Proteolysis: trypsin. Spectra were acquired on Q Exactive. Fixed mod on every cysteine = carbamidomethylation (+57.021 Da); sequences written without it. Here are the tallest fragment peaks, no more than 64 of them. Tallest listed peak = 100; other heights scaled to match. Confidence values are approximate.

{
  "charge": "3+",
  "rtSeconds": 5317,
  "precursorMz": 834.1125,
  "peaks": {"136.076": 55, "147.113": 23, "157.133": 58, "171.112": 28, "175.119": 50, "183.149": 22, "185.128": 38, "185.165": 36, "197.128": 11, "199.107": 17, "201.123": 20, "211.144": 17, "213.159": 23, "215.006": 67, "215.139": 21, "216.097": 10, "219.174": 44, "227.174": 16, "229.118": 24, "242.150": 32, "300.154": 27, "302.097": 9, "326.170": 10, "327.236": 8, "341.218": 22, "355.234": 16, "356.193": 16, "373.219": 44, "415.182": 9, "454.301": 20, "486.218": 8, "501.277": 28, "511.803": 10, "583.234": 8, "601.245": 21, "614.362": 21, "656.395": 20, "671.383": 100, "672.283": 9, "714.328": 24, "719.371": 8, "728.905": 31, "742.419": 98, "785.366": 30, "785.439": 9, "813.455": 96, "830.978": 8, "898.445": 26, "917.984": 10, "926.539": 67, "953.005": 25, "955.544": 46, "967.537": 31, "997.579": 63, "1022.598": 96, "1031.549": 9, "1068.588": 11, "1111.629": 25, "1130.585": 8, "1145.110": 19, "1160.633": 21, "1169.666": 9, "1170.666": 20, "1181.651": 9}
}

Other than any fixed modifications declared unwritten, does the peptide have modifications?
No, there is none to report.

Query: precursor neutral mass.
The m/z less the proton mass (1.00728), all multiplied by 3, is 2499.316 Da.

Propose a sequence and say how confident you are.
ALDDADLALINTNYALAAGLQPTR
Match confidence: fairly high, 90%

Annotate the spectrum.
136.076,Y immonium
157.133,a2
171.112,internal GL
175.119,y1
185.128,b2
199.107,internal PT
201.123,internal LD-CO
216.097,internal NT
227.174,internal LI
229.118,internal LD
242.150,internal LQ
300.154,b3
302.097,internal DDA
341.218,internal LIN
356.193,y3-NH3
373.219,y3
415.182,b4
486.218,b5
501.277,y4
583.234,b6-H2O
601.245,b6
614.362,y5
671.383,y6
714.328,b7
742.419,y7
785.366,b8
813.455,y8
898.445,b9
926.539,y9
997.579,y10
1160.633,y11

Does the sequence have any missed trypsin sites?
No site was missed.